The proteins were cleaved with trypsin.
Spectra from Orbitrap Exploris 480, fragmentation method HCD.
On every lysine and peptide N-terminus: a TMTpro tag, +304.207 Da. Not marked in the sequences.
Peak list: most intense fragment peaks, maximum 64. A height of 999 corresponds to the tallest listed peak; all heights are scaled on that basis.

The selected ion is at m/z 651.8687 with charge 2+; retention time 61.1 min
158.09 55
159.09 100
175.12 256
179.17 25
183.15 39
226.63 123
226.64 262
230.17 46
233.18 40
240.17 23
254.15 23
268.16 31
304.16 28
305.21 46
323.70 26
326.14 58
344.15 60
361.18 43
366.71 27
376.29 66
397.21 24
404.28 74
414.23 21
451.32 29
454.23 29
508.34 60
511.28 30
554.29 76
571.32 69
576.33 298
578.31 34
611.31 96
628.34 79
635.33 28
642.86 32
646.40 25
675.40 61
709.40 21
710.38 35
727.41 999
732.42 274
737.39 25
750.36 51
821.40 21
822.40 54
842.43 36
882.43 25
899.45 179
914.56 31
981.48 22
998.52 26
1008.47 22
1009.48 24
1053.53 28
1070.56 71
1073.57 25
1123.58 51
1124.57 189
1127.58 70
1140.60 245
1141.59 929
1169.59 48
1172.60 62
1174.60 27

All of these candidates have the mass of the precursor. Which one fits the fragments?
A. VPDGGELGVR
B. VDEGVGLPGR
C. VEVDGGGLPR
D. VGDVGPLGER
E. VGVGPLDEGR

Answer: D

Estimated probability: 99%
Ion assignments: y1-17 at 158.09, y1 at 175.12, int(VGP) at 254.15, int(GPL) at 268.16, y2 at 304.16, cleaved tag at 305.21, y3-17 at 344.15, y3 at 361.18, a1 at 376.29, int(PLGE) at 397.21, b1 at 404.28, y5-17 at 554.29, y5 at 571.32, b3 at 576.33, y6-17 at 611.31, y6 at 628.34, precursor-18^2 at 642.86, b4 at 675.40, y7-18 at 709.40, y7-17 at 710.38, y7 at 727.41, b5 at 732.42, y8 at 842.43, y9-17 at 882.43, y9 at 899.45